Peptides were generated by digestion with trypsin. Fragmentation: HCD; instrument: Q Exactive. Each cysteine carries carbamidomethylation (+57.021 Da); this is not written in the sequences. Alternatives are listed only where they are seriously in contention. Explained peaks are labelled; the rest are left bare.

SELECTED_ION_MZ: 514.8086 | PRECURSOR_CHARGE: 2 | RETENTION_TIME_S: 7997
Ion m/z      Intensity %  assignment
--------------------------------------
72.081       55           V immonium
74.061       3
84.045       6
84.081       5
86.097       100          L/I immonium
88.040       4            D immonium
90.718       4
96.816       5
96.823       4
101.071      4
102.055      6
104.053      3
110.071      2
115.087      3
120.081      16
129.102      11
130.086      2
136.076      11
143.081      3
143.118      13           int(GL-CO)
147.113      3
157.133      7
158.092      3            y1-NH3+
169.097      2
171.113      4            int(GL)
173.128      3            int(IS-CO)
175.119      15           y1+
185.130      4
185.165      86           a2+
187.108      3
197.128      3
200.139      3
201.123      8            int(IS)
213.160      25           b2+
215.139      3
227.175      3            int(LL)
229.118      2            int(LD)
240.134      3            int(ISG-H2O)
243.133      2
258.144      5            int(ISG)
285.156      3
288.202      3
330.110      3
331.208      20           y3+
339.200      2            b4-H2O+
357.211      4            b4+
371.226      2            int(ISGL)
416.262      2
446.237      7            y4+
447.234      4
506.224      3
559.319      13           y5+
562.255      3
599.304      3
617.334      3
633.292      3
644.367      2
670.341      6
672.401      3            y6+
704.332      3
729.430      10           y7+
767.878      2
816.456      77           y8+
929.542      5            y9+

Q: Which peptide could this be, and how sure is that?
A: VISGLLDGVR
Chance of being right: 99%
Runners-up: none

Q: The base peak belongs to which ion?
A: For m/z 86.097, the assignment is L/I immonium: the immonium ion of leucine or isoleucine.